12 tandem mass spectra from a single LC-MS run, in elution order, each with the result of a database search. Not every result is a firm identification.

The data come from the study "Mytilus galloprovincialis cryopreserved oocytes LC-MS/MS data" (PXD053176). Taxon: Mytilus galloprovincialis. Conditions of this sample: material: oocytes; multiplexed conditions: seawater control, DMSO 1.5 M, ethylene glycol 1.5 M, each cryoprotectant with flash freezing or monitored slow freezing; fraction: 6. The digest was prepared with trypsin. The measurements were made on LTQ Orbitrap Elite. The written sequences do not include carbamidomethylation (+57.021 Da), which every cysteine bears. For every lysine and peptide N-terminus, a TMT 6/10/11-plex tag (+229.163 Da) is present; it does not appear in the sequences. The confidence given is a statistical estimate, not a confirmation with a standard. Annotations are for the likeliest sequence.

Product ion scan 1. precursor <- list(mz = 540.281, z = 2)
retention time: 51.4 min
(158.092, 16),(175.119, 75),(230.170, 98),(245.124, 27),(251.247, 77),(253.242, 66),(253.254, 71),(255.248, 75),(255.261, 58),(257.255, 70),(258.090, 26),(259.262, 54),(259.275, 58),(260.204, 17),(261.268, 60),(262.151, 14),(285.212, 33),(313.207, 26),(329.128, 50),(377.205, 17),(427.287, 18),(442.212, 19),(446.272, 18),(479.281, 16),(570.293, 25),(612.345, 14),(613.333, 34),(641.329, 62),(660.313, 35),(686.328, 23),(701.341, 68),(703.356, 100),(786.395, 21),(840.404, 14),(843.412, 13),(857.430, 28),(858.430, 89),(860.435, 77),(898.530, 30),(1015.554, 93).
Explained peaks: 175.12 = y(1)+ +R, 262.15 = y(2)+ +S, 446.27 = y(4)+ +AI, 703.36 = y(6)+ +PC, 377.21 = b(1)+ +M[Oxidation], 158.09 = y(1)-NH3+, 245.12 = y(2)-NH3+, 686.33 = y(6)-NH3+, 570.29 = b(3)-CH4SO+, 641.33 = b(4)-CH4SO+, 230.17 = cleaved tag
Candidates:
  M[Oxidation]PCAISR - 99%
Monoisotopic mass: 1078.5466 Da
Share of listed intensity explained: 27%

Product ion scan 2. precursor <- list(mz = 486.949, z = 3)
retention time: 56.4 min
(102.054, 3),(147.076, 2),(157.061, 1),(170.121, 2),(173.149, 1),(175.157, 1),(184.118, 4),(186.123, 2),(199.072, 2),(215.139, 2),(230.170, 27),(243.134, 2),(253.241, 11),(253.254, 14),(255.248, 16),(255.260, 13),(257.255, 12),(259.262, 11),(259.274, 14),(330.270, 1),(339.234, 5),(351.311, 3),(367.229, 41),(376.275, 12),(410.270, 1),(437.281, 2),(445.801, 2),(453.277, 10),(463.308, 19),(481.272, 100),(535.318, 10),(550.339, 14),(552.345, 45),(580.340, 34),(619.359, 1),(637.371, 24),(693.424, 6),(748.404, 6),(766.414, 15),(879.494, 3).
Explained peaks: 376.28 = y(1)+ +K, 463.31 = y(2)+ +S, 550.34 = y(3)+ +S, 637.37 = y(4)+ +S, 766.41 = y(5)+ +E, 879.49 = y(6)+ +L, 367.23 = b(1)+ +H, 184.12 = b(1)++, 481.27 = b(2)+ +N, 580.34 = b(3)+ +V, 693.42 = b(4)+ +L, 619.36 = y(4)-H2O+, 748.40 = y(5)-H2O+, 339.23 = a(1)+, 453.28 = a(2)+, 552.35 = a(3)+, 215.14 = int. LE-CO, 243.13 = int. LE, 102.05 = E immonium, 230.17 = cleaved tag
Candidates:
  HNVLESSSK - 99%
Monoisotopic mass: 1457.8244 Da
Share of listed intensity explained: 76%

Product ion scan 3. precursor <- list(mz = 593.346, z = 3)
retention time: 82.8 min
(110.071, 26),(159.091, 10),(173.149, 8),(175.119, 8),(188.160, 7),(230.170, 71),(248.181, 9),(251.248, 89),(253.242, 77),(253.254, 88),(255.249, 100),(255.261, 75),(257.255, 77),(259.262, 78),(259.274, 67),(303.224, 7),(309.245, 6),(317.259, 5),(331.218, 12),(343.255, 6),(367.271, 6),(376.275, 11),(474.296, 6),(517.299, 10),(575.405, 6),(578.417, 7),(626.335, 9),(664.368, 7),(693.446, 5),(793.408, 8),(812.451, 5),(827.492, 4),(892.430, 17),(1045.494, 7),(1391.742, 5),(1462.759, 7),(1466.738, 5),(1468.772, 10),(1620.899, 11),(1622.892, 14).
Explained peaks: 376.28 = y(1)+ +K, 367.27 = y(2)++ +K, 331.22 = b(1)+ +T, 517.30 = b(2)+ +W, 664.37 = b(3)+ +F, 793.41 = b(4)+ +E, 1045.49 = b(6)+ +HD, 303.22 = a(1)+, 110.07 = H immonium, 159.09 = W immonium, 230.17 = cleaved tag
Candidates:
  TWFEHDKK - 90%
Monoisotopic mass: 1777.0131 Da
Share of listed intensity explained: 18%

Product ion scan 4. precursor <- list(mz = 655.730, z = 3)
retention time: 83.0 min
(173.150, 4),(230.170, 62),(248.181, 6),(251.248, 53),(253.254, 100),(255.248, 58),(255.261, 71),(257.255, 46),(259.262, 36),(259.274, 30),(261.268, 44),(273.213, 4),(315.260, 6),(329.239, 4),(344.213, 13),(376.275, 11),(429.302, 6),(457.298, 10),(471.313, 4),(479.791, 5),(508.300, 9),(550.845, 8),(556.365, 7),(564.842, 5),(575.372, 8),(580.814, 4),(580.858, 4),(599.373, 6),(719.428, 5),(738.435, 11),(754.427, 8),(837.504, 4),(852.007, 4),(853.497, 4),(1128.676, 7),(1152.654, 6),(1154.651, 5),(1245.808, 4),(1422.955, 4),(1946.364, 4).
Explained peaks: 376.28 = y(1)+ +K, 575.37 = y(3)+ +AQ, 738.44 = y(4)+ +Y, 837.50 = y(5)+ +V, 479.79 = b(4)++, 508.30 = b(5)++ +G, 1128.68 = b(6)+ +L, 564.84 = b(6)++, 230.17 = cleaved tag
Candidates:
  DKQQGLVYAQK - 90%
Monoisotopic mass: 1964.1663 Da
Share of listed intensity explained: 18%

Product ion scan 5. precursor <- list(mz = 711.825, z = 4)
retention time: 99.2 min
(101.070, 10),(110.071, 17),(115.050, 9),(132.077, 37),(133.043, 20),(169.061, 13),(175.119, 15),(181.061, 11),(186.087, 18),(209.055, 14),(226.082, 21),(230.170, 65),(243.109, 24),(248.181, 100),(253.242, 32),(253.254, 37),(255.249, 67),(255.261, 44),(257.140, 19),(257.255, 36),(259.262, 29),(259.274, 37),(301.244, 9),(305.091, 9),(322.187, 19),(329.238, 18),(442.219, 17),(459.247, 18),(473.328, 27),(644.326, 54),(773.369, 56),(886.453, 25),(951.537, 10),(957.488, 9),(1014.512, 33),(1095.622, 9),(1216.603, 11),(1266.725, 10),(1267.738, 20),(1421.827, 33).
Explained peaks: 175.12 = y(1)+ +R, 322.19 = y(2)+ +F, 459.25 = y(3)+ +H, 644.33 = y(5)+ +GQ, 773.37 = y(6)+ +E, 886.45 = y(7)+ +L, 957.49 = y(8)+ +A, 1014.51 = y(9)+ +G, 1216.60 = y(11)+ +TT, 442.22 = y(3)-NH3+, 305.09 = int. CGS, 101.07 = Q immonium, 110.07 = H immonium, 133.04 = C(cam) immonium, 230.17 = cleaved tag
Candidates:
  NQGQCGSCWSFSTTGALEGQHFR - 90%
Monoisotopic mass: 2843.2707 Da
Share of listed intensity explained: 36%

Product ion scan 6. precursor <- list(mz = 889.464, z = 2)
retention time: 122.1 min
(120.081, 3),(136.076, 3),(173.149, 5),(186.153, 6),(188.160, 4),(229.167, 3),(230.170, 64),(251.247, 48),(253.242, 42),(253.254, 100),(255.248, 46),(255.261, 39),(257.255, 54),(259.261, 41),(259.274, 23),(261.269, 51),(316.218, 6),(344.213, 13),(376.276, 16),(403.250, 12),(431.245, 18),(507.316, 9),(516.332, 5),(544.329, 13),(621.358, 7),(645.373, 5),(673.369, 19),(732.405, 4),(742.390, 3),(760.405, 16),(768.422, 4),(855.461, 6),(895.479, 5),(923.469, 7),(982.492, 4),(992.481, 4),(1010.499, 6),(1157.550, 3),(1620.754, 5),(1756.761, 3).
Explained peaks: 376.28 = y(1)+ +K, 507.32 = y(2)+ +M, 621.36 = y(3)+ +N, 768.42 = y(4)+ +F, 855.46 = y(5)+ +S, 344.21 = b(1)+ +N, 431.25 = b(2)+ +S, 544.33 = b(3)+ +L, 673.37 = b(4)+ +E, 760.41 = b(5)+ +S, 923.47 = b(6)+ +Y, 1010.50 = b(7)+ +S, 742.39 = b(5)-H2O+, 992.48 = b(7)-H2O+, 316.22 = a(1)+, 403.25 = a(2)+, 516.33 = a(3)+, 645.37 = a(4)+, 732.41 = a(5)+, 120.08 = F immonium, 136.08 = Y immonium, 230.17 = cleaved tag
Candidates:
  NSLESYSFNMK - 99%
Monoisotopic mass: 1776.9122 Da
Share of listed intensity explained: 34%

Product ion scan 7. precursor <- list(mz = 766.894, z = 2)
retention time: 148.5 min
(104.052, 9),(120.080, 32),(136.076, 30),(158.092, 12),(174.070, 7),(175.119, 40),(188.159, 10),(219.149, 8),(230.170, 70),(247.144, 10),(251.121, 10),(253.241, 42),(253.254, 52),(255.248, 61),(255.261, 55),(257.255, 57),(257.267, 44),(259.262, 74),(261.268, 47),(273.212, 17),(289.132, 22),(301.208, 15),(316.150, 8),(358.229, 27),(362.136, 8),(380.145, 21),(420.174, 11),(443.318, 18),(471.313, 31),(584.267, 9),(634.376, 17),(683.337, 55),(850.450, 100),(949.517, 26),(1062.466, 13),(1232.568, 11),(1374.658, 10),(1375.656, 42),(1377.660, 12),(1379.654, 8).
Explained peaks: 175.12 = y(1)+ +R, 584.27 = y(4)+ +FMM, 683.34 = y(5)+ +V, 1062.47 = y(8)+ +YTD, 301.21 = b(1)+ +A, 358.23 = b(2)+ +G, 471.31 = b(3)+ +I, 634.38 = b(4)+ +Y, 850.45 = b(6)+ +TD, 949.52 = b(7)+ +V, 158.09 = y(1)-NH3+, 289.13 = y(2)-NH3+, 420.17 = y(3)-NH3+, 273.21 = a(1)+, 443.32 = a(3)+, 219.15 = int. VF-CO, 247.14 = int. VF, 316.15 = int. TDV, 362.14 = int. YTD-H2O, 380.15 = int. YTD, 104.05 = M immonium, 120.08 = F immonium, 136.08 = Y immonium, 230.17 = cleaved tag
Candidates:
  AGIYTDVFMMR - 99%
Monoisotopic mass: 1531.7730 Da
Share of listed intensity explained: 53%

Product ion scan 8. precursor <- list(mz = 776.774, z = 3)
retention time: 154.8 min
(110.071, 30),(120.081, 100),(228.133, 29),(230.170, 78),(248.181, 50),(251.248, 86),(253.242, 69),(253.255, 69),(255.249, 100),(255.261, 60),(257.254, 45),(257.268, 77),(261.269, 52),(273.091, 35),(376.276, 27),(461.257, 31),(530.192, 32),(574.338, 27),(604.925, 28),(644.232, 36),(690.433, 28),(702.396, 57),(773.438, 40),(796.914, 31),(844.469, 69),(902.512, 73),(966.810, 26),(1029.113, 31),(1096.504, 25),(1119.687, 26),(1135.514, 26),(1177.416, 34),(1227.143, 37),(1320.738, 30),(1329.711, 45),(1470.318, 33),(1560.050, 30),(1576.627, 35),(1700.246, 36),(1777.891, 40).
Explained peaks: 376.28 = y(1)+ +K, 690.43 = y(4)+ +SNL, 902.51 = y(6)+ +PD, 461.26 = b(3)+ +SGS, 574.34 = b(4)+ +I, 702.40 = b(5)+ +Q, 773.44 = b(6)+ +A, 844.47 = b(7)+ +A, 230.17 = cleaved tag
Candidates:
  SGSIQAALNLEIPDSNLK - 90%
Monoisotopic mass: 2327.3102 Da
Share of listed intensity explained: 24%

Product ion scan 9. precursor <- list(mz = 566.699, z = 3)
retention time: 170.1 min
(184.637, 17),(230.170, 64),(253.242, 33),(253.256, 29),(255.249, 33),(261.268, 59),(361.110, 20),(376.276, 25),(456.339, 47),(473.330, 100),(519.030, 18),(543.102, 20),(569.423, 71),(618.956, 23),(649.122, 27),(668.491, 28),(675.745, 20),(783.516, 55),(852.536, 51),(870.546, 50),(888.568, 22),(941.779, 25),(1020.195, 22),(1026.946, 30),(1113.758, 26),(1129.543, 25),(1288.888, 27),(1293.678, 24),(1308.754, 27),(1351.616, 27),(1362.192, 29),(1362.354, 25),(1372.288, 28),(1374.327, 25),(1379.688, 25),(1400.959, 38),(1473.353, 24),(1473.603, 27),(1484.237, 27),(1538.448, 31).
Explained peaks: 376.28 = y(1)+ +K, 473.33 = y(2)+ +P, 456.34 = b(2)+ +LI, 569.42 = b(3)+ +I, 668.49 = b(4)+ +V, 783.52 = b(5)+ +D, 870.55 = b(6)+ +S, 852.54 = b(6)-H2O+, 230.17 = cleaved tag
Candidates:
  LIIVDSLEIPK - 99%
Monoisotopic mass: 1697.0745 Da
Share of listed intensity explained: 37%

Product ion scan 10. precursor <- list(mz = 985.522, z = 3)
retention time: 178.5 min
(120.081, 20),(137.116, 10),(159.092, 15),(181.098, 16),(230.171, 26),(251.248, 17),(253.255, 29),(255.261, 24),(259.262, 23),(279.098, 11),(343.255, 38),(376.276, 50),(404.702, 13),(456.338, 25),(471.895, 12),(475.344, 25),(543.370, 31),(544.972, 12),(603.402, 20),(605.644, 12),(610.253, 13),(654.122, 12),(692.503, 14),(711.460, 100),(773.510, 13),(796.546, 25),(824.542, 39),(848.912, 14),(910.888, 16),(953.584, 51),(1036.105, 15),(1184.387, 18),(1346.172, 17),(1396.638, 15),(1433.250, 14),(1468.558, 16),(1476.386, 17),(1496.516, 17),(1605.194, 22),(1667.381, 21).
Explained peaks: 376.28 = y(1)+ +K, 475.34 = y(2)+ +V, 603.40 = y(3)+ +Q, 343.26 = b(1)+ +I, 456.34 = b(2)+ +I, 543.37 = b(3)+ +S, 711.46 = b(5)+ +PA, 824.54 = b(6)+ +I, 953.58 = b(7)+ +E, 796.55 = a(6)+, 279.10 = int. YD, 120.08 = F immonium, 159.09 = W immonium, 230.17 = cleaved tag
Candidates:
  IISPAIEPTFASGYDWCVDQVK - 90%
Monoisotopic mass: 2953.5301 Da
Share of listed intensity explained: 53%

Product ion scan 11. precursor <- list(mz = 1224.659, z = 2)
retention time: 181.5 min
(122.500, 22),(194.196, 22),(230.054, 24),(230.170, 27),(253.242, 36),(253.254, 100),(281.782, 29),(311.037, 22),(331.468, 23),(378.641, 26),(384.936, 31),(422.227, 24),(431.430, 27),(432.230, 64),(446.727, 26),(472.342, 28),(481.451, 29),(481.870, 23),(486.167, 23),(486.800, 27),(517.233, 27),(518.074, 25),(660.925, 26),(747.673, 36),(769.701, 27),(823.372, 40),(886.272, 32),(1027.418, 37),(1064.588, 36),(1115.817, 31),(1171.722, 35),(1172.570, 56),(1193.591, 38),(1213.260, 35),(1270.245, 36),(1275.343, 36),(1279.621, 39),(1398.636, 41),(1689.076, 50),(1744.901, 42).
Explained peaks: 1172.57 = y(12)+, 432.23 = b(2)+ +SD, 1064.59 = b(8)+, 230.17 = cleaved tag
Candidates:
  SDFTGTLIVIPDVATMASPGAR - 60%

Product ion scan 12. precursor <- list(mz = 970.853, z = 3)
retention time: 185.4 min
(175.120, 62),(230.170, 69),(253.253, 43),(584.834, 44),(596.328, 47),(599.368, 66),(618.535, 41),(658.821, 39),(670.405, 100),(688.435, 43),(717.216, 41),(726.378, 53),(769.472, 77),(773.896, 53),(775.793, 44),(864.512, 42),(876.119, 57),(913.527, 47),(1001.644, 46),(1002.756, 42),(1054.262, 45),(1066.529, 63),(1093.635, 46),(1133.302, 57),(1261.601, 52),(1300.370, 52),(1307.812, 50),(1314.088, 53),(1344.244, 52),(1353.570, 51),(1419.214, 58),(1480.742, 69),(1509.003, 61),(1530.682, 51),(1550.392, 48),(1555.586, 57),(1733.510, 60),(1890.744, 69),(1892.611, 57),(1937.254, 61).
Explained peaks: 175.12 = y(1)+ +R, 688.44 = y(6)+, 1093.64 = y(9)+ +YLE, 599.37 = b(3)+ +LQQ, 670.41 = b(4)+ +A, 769.47 = b(5)+ +V, 913.53 = b(7)+ +GS, 230.17 = cleaved tag
Candidates:
  LQQAVGSTCIVTESNYLEVITSLR - 90%
Monoisotopic mass: 2909.5371 Da
Share of listed intensity explained: 23%